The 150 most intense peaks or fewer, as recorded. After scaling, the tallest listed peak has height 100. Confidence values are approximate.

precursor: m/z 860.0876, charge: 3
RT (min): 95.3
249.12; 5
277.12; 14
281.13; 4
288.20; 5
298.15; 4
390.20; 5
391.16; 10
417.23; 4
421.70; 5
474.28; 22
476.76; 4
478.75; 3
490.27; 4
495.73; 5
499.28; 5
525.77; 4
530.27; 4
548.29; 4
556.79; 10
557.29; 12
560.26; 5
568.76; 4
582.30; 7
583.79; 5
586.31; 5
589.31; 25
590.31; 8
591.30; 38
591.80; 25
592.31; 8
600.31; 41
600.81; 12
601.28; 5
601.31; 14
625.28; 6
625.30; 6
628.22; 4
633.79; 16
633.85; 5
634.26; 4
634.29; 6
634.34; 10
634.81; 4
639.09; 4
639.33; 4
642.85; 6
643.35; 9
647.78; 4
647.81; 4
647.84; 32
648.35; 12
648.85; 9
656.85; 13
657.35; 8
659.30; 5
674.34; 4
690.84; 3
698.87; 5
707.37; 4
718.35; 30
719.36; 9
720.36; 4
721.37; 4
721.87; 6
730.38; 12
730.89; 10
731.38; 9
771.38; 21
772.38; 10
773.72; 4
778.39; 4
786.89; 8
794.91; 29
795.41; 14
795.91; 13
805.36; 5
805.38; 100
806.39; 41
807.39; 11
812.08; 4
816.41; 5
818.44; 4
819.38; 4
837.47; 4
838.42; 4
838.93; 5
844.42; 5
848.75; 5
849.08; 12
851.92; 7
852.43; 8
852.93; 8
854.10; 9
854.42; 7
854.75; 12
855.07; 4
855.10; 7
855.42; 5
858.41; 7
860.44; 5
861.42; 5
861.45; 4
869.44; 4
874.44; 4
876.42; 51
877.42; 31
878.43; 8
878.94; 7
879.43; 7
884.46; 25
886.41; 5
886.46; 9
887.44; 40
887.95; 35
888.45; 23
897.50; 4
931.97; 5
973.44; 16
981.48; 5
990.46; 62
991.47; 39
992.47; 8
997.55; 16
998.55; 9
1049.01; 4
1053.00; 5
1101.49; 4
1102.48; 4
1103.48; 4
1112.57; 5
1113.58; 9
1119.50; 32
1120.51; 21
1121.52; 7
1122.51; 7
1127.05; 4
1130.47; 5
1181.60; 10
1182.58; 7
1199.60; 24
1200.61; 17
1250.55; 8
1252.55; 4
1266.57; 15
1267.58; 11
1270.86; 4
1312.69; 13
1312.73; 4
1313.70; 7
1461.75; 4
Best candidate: NTTFHGILLDSLFENASEDWLR (high, 98%)
PTMs: none
Chemical formula: C116H172N30O37
Precursor error: -3.5 ppm
Cleavages seen: 15 of 21
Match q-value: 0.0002
Precursor neutral mass: 2577.241 Da
Order not shown by the fragments: N1-H5, G6-I7, L21-R22
Identified fragments:
| m/z | ion |
|---|---|
| 249.12 | internal-TF |
| 277.12 | internal-FE |
| 288.20 | y2 |
| 390.20 | internal-LFE |
| 391.16 | internal-FEN |
| 474.28 | y3 |
| 490.27 | b9-H2O^2 |
| 495.73 | y8^2 |
| 499.28 | b9^2 |
| 556.79 | b10^2 |
| 557.29 | b10^2 M+1 |
| 560.26 | y9^2 |
| 589.31 | y4 |
| 591.30 | b11-H2O^2 |
| 591.80 | b11-H2O^2 M+1 |
| 600.31 | b11^2 |
| 600.81 | b11^2 M+1 |
| 601.28 | b5 |
| 601.31 | b11^2 M+2 |
| 625.28 | y10-NH3^2 |
| 633.79 | y10^2 |
| 634.29 | y10^2 M+1 |
| 647.84 | b12-H2O^2 |
| 648.35 | b12-H2O^2 M+1 |
| 648.85 | b12-H2O^2 M+2 |
| 656.85 | b12^2 |
| 657.35 | b12^2 M+1 |
| 718.35 | y5 |
| 719.36 | y5 M+1 |
| 720.36 | y5 M+2 |
| 721.87 | b13-NH3^2 |
| 730.38 | b13^2 |
| 730.89 | b13^2 M+1 |
| 731.38 | b13^2 M+2 |
| 771.38 | b7 |
| 772.38 | b7 M+1 |
| 794.91 | b14^2 |
| 795.41 | b14^2 M+1 |
| 795.91 | b14^2 M+2 |
| 805.38 | y6 |
| 806.39 | y6 M+1 |
| 807.39 | y6 M+2 |
| 851.92 | b15^2 |
| 852.43 | b15^2 M+1 |
| 852.93 | b15^2 M+2 |
| 854.10 | precursor-H2O^3 |
| 858.41 | y7-H2O |
| 876.42 | y7 |
| 877.42 | y7 M+1 |
| 878.43 | y7 M+2 |
| 879.43 | y7 M+3 |
| 884.46 | b8 |
| 887.44 | b16^2 |
| 887.95 | b16^2 M+1 |
| 888.45 | b16^2 M+2 |
| 973.44 | y8-NH3 |
| 990.46 | y8 |
| 991.47 | y8 M+1 |
| 992.47 | y8 M+2 |
| 997.55 | b9 |
| 998.55 | b9 M+1 |
| 1053.00 | b19^2 |
| 1101.49 | y9-H2O |
| 1112.57 | b10 |
| 1119.50 | y9 |
| 1120.51 | y9 M+1 |
| 1121.52 | y9 M+2 |
| 1181.60 | b11-H2O |
| 1182.58 | b11-NH3 |
| 1199.60 | b11 |
| 1200.61 | b11 M+1 |
| 1266.57 | y10 |
| 1267.58 | y10 M+1 |
| 1312.69 | b12 |
| 1313.70 | b12 M+1 |

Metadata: Biological source: Adineta vaga. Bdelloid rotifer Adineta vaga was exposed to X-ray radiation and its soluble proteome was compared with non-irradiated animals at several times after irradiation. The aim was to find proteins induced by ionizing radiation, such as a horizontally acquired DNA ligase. The sample: material: whole animal soluble protein extract. The protein sample was treated with trypsin for digestion. Which instrument? timsTOF Pro.